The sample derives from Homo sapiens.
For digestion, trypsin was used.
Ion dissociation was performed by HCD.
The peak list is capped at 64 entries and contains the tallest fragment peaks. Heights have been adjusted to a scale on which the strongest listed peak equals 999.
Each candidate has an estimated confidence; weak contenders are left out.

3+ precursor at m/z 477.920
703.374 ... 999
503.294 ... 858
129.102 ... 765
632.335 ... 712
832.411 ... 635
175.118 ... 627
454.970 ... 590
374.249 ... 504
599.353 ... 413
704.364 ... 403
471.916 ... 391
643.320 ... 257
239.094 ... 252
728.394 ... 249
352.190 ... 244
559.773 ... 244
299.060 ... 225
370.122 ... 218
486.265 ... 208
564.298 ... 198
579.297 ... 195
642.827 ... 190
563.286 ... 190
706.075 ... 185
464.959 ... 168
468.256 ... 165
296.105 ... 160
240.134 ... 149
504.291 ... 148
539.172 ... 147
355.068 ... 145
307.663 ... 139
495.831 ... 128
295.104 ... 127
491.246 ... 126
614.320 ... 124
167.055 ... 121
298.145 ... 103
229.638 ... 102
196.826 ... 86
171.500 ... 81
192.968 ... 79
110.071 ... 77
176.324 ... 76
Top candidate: KQQTLEAEEAKR as its M+1 isotope (confidence 90%)
Modified residues: none
Theoretical neutral mass: 1429.7525 Da
Cleavages seen: 7 of 11
Organism: Homo sapiens
Peaks accounted for:
175.118,y1
240.134,b2-NH3
307.663,y5-H2O^2+
352.190,y6^2+
374.249,y3
468.256,b4-H2O
471.916,parent-NH3^3+
486.265,b4
503.294,y4
579.297,y10-NH3^2+
599.353,b5
614.320,y5-H2O
632.335,y5
642.827,y11-H2O^2+
643.320,y11-NH3^2+
703.374,y6
728.394,b6
832.411,y7